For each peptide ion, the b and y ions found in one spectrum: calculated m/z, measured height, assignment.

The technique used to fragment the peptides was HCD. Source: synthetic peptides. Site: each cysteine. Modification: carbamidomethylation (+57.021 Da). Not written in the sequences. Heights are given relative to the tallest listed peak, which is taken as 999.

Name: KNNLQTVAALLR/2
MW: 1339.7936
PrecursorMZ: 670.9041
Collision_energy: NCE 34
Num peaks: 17
175.119 999 y1
243.145 170 b2
288.203 150 y2
357.188 130 b3
401.287 90 y3
470.272 100 b4
472.324 150 y4
543.361 340 y5
598.331 50 b5
642.430 220 y6
743.477 579 y7
798.447 40 b7
871.536 539 y8
940.521 40 b9
984.620 150 y9
1098.663 120 y10
1212.706 80 y11

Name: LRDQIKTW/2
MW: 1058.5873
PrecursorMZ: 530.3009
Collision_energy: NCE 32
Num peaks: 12
205.097 310 y1
270.192 20 b2
306.145 529 y2
377.732 20 b6²⁺
385.219 100 b3
428.256 629 b7²⁺
434.240 90 y3
513.278 180 b4
626.362 450 b5
754.457 999 b6
790.409 10 y6
855.505 90 b7

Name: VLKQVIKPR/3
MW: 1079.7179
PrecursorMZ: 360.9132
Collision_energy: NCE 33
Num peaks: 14
175.119 250 y1
213.160 50 b2
272.172 420 y2
341.255 20 b3
370.742 70 y6²⁺
400.267 340 y3
434.790 340 y7²⁺
469.313 130 b4
491.332 90 y8²⁺
513.351 599 y4
568.382 30 b5
612.419 769 y5
740.478 999 y6
868.573 40 y7

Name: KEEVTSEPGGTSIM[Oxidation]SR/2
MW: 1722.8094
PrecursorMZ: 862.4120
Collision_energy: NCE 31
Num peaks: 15
175.119 20 y1
258.145 70 b2
387.187 90 b3
486.256 160 b4
587.304 100 b5
674.336 40 b6
767.372 30 y7
803.378 320 b7
824.393 70 y8
921.446 999 y9
1050.488 130 y10
1137.521 210 y11
1238.568 270 y12
1337.637 90 y13
1466.679 40 y14

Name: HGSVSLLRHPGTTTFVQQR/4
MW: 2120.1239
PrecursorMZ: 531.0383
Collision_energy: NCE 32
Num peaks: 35
175.119 140 y1
195.088 100 b2
265.656 40 y4²⁺
282.120 50 b3
303.178 90 y2
339.190 30 y5²⁺
362.205 30 b10³⁺
381.212 110 b11³⁺
414.895 60 b12³⁺
425.748 140 b8²⁺
431.236 559 y3
448.577 40 b13³⁺
468.220 50 b5
476.588 140 y12³⁺
482.260 40 b14³⁺
494.278 729 b9²⁺
519.272 30 y9²⁺
530.305 999 y4
531.283 579 b15³⁺
567.799 50 y10²⁺
571.315 210 b11²⁺
581.304 40 b6
621.839 90 b12²⁺
636.328 40 y11²⁺
672.363 70 b13²⁺
677.373 649 y5
714.379 210 y12²⁺
722.886 60 b14²⁺
770.921 40 y13²⁺
778.421 340 y6
796.421 50 b15²⁺
850.489 120 b8
879.468 110 y7
980.516 30 y8
987.548 90 b9

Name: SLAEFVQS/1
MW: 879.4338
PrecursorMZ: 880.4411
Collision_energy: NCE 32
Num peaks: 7
201.123 549 b2
234.108 430 y2
272.160 679 b3
333.177 150 y3
401.203 999 b4
548.271 629 b5
647.340 190 b6

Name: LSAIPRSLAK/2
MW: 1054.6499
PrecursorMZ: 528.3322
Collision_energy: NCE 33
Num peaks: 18
147.113 150 y1
201.123 150 b2
218.150 60 y2
272.160 150 b3
336.214 60 y6²⁺
385.245 20 b4
392.756 40 y7²⁺
428.274 80 y8²⁺
471.790 210 y9²⁺
574.367 20 y5
638.398 20 b6
671.420 999 y6
725.430 30 b7
784.504 130 y7
838.515 80 b8
855.541 360 y8
909.552 120 b9
942.573 380 y9

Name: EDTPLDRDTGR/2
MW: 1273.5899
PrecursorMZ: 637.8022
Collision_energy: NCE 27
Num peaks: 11
175.119 20 y1
245.077 10 b2
302.662 80 y5²⁺
333.188 190 y3
448.215 10 y4
465.244 30 y8²⁺
515.767 999 y9²⁺
573.281 60 y10²⁺
604.316 40 y5
671.288 10 b6
942.416 110 b8

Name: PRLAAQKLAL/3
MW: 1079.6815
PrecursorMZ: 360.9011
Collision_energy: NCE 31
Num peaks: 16
127.584 20 b2²⁺
132.102 519 y1
184.126 140 b3²⁺
203.139 160 y2
219.645 250 b4²⁺
254.161 999 b2
255.163 120 b5²⁺
367.245 320 b3
383.240 40 b7²⁺
438.282 729 b4
439.782 210 b8²⁺
444.318 200 y4
475.301 160 b9²⁺
509.319 420 b5
637.378 539 b6
765.473 170 b7

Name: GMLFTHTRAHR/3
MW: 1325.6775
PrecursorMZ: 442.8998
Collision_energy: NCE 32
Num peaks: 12
175.119 270 y1
189.069 170 b2
302.153 30 b3
312.178 20 y2
320.686 30 y5²⁺
383.215 30 y3
389.215 90 y6²⁺
439.739 400 y7²⁺
513.273 999 y8²⁺
539.316 10 y4
569.815 959 y9²⁺
635.335 10 y10²⁺

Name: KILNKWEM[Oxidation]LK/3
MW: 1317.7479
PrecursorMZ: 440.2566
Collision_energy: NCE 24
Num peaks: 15
147.113 197 y1
242.186 61 b2
260.197 76 y2
361.681 136 y5²⁺
392.247 61 b6²⁺
407.232 166 y3
425.728 151 y6²⁺
482.750 166 y7²⁺
530.286 45 b8²⁺
536.275 469 y4
539.292 772 y8²⁺
586.828 61 b9²⁺
595.834 999 y9²⁺
597.408 136 b5
722.354 257 y5

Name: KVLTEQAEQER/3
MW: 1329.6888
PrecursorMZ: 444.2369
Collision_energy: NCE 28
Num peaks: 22
175.119 160 y1
216.614 40 y3²⁺
228.171 50 b2
281.135 30 y4²⁺
286.176 50 b5²⁺
304.162 210 y2
316.654 60 y5²⁺
341.255 220 b3
350.205 90 b6²⁺
380.683 40 y6²⁺
385.724 30 b7²⁺
432.220 779 y3
442.302 190 b4
552.270 10 y9²⁺
561.263 919 y4
571.345 480 b5
632.300 999 y5
699.404 290 b6
760.358 120 y6
770.441 130 b7
899.483 20 b8
990.449 10 y8

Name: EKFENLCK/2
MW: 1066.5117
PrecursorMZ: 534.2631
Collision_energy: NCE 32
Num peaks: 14
147.113 190 y1
258.145 50 b2
307.143 480 y2
405.213 110 b3
405.694 10 y6²⁺
420.228 150 y3
469.742 240 y7²⁺
534.256 659 b4
648.299 10 b5
663.313 340 y5
761.383 20 b6
810.381 999 y6
921.413 20 b7
938.476 10 y7

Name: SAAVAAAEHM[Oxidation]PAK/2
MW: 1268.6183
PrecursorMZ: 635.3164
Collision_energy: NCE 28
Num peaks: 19
147.113 100 y1
159.076 200 b2
230.114 999 b3
315.203 250 y3
329.182 450 b4
400.219 250 b5
435.711 100 y8²⁺
462.238 150 y4
471.229 300 y9²⁺
520.763 350 y10²⁺
556.282 400 y11²⁺
599.297 200 y5
728.340 150 y6
799.377 350 y7
808.395 50 b9
870.414 500 y8
941.451 749 y9
955.430 150 b10
1040.519 100 y10